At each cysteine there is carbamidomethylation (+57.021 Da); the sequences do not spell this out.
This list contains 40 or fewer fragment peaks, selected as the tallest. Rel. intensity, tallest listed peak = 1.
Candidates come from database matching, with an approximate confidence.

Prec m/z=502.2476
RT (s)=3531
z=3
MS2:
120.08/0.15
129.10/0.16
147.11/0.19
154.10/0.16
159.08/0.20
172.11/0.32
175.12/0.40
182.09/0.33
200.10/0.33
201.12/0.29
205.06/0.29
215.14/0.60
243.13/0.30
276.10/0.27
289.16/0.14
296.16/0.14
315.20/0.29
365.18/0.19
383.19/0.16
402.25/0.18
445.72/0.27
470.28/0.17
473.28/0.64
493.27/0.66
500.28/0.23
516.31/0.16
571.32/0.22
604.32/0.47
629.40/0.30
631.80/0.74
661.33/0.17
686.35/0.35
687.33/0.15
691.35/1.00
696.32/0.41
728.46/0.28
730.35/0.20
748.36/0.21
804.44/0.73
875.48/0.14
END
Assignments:
686.35 → y7
201.12 → a2
315.20 → y3
500.28 → y5
571.32 → y6
748.36 → b6
730.35 → b6-H2O
147.11 → y1
661.33 → b5
129.10 → y1-H2O
120.08 → immonium F
Proposed sequence: DIRFESADAANPAK
Certainty: fairly high
Chemical formula: C64H101N19O23
Explained intensity: 20%
Residues whose order the peaks leave open: D1-E5, A10-N11, P12-A13
Probable second peptide in the scan: QALSMAINR [z=2] - y1 175.12, b2 200.10, y2 289.16, y3 402.25, y4 473.28, y5 604.32, y6 691.35, y7 804.44, y8 875.48

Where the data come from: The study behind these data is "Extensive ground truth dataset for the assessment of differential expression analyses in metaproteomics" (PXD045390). The protein sample was treated with trypsin for digestion. Note that the data were acquired on Orbitrap Exploris 480 with HCD fragmentation.